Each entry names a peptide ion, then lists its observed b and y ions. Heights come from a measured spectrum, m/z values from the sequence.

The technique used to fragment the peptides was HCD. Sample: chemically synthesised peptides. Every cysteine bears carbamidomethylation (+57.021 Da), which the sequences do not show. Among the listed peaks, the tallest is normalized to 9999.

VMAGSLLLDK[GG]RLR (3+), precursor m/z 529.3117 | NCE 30
BEGIN PEAKS
{175.119, 100} y1;
{231.116, 700} b2;
{343.725, 400} y4(2+);
{514.322, 100} y7(2+);
{570.864, 200} y8(2+);
{614.380, 300} y9(2+);
{642.891, 1800} y10(2+);
{678.410, 9999} y11(2+);
{686.442, 300} y4;
{743.930, 3100} y12(2+)
END PEAKS

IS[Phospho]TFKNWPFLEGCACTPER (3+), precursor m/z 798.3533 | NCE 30
BEGIN PEAKS
{175.119, 600} y1;
{281.090, 300} b2;
{401.214, 2900} y3;
{447.184, 500} y7(2+);
{502.262, 1999} y4;
{527.742, 1000} b8(2+);
{540.216, 600} y9(2+);
{596.758, 800} y10(2+);
{601.276, 400} b9(2+);
{662.293, 4099} y5;
{718.818, 2600} y12(2+);
{733.330, 4099} y6;
{893.360, 2900} y7;
{950.382, 9999} y8;
{957.423, 600} b7;
{1056.985, 400} y17(2+);
{1079.424, 7499} y9;
{1192.509, 3000} y10;
{1201.544, 600} b9;
{1339.577, 900} y11;
{1436.630, 1100} y12
END PEAKS

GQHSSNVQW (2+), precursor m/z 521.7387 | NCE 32
BEGIN PEAKS
{205.097, 7143} y1;
{323.146, 2221} b3;
{333.156, 4919} y2;
{355.664, 1269} b7(2+);
{410.178, 1904} b4;
{497.210, 952} b5;
{611.253, 7143} b6;
{710.322, 9999} b7;
{838.380, 4284} b8
END PEAKS

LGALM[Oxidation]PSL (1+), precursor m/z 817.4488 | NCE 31
BEGIN PEAKS
{171.113, 882} b2;
{219.134, 882} y2;
{242.150, 8236} b3;
{316.187, 9999} y3;
{355.234, 4853} b4;
{463.222, 5439} y4;
{502.269, 7792} b5;
{686.354, 882} b7;
{704.365, 2793} y7
END PEAKS

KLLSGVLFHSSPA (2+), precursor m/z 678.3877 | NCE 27
BEGIN PEAKS
{187.108, 9999} y2;
{242.186, 1200} b2;
{274.140, 1999} y3;
{355.270, 1300} b3;
{361.172, 300} y4;
{442.302, 500} b4;
{498.231, 1400} y5;
{498.305, 1300} b9(2+);
{499.324, 200} b5;
{541.821, 1800} b10(2+);
{585.338, 3701} b11(2+);
{598.392, 800} b6;
{633.864, 1000} b12(2+);
{645.299, 900} y6;
{711.476, 800} b7;
{758.383, 800} y7;
{857.452, 200} y8;
{858.545, 1300} b8;
{914.473, 1000} y9;
{995.604, 1400} b9;
{1001.505, 1899} y10;
{1082.636, 1200} b10;
{1114.589, 2400} y11;
{1169.668, 3401} b11;
{1227.673, 1000} y12
END PEAKS

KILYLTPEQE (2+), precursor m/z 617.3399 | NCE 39
BEGIN PEAKS
{148.060, 9999} y1;
{242.186, 2683} b2;
{276.119, 7563} y2;
{355.270, 4633} b3;
{366.736, 244} b6(2+);
{405.162, 488} y3;
{502.214, 8784} y4;
{518.334, 3660} b4;
{603.262, 2927} y5;
{631.418, 4392} b5;
{732.465, 5122} b6;
{829.518, 244} b7;
{958.561, 1219} b8
END PEAKS

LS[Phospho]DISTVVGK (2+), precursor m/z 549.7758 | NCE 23
BEGIN PEAKS
{147.113, 1100} y1;
{204.134, 5297} y2;
{281.090, 2700} b2;
{303.203, 3401} y3;
{396.117, 1200} b3;
{402.271, 1000} y4;
{503.319, 2300} y5;
{509.201, 1999} b4;
{590.351, 9999} y6;
{703.435, 2900} y7;
{818.462, 5497} y8;
{985.460, 4099} y9
END PEAKS

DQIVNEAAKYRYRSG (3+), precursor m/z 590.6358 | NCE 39
BEGIN PEAKS
{163.071, 300} y2;
{244.093, 9999} b2;
{319.172, 200} y3;
{357.177, 1000} b3;
{401.204, 100} y6(2+);
{456.245, 200} b4;
{465.251, 200} y7(2+);
{482.236, 500} y4;
{500.770, 400} y8(2+);
{536.288, 2800} y9(2+);
{600.810, 1500} y10(2+);
{638.337, 100} y5;
{657.831, 7001} y11(2+);
{707.365, 9799} y12(2+);
{763.907, 6000} y13(2+);
{801.400, 200} y6
END PEAKS

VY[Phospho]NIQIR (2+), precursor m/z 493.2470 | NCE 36
BEGIN PEAKS
{175.119, 5000} y1;
{288.203, 2199} y2;
{343.105, 3999} b2;
{416.262, 3601} y3;
{457.148, 2900} b3;
{529.346, 3000} y4;
{570.232, 300} b4;
{643.389, 9999} y5;
{886.418, 9398} y6
END PEAKS

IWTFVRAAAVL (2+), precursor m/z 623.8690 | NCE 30
BEGIN PEAKS
{132.102, 1300} y1;
{231.170, 1400} y2;
{300.171, 3200} b2;
{401.218, 500} b3;
{473.269, 300} b8(2+);
{558.322, 500} b10(2+);
{600.383, 700} y6;
{699.451, 1000} y7;
{803.456, 200} b6;
{846.520, 2199} y8;
{874.493, 300} b7;
{945.531, 800} b8;
{947.567, 9999} y9;
{1016.568, 3601} b9;
{1115.636, 1300} b10;
{1133.647, 900} y10
END PEAKS

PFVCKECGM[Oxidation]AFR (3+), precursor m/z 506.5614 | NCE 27
BEGIN PEAKS
{175.119, 500} y1;
{245.128, 3501} b2;
{322.187, 300} y2;
{344.197, 600} b3;
{379.160, 200} y6(2+);
{381.186, 300} b6(2+);
{393.224, 700} y3;
{461.202, 300} b7(2+);
{504.228, 400} b4;
{507.728, 1600} y8(2+);
{540.260, 300} y4;
{587.744, 6401} y9(2+);
{597.281, 1100} y5;
{637.278, 9901} y10(2+);
{710.812, 9999} y11(2+);
{757.312, 1500} y6;
{886.355, 1700} y7;
{1014.450, 1100} y8;
{1174.480, 500} y9
END PEAKS

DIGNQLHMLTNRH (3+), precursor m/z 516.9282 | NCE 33
BEGIN PEAKS
{156.077, 9999} y1;
{229.118, 1400} b2;
{286.140, 200} b3;
{312.178, 200} y2;
{386.200, 300} y6(2+);
{426.221, 300} y3;
{454.730, 1300} y7(2+);
{511.272, 1100} y8(2+);
{527.268, 1000} y4;
{575.301, 600} y9(2+);
{632.322, 800} y10(2+);
{640.353, 1100} y5;
{660.833, 7699} y11(2+);
{717.375, 200} y12(2+);
{771.393, 1700} y6;
{908.452, 1200} y7
END PEAKS

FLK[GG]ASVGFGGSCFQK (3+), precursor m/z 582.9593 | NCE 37
BEGIN PEAKS
{147.113, 2099} y1;
{261.160, 1200} b2;
{275.171, 1800} y2;
{422.240, 2199} y3;
{503.298, 1200} b3;
{574.335, 600} b4;
{661.367, 1000} b5;
{669.302, 1400} y5;
{726.324, 3401} y6;
{760.435, 400} b6;
{783.345, 9999} y7;
{817.457, 1300} b7;
{930.414, 1200} y8;
{987.435, 2300} y9;
{1173.536, 400} y11
END PEAKS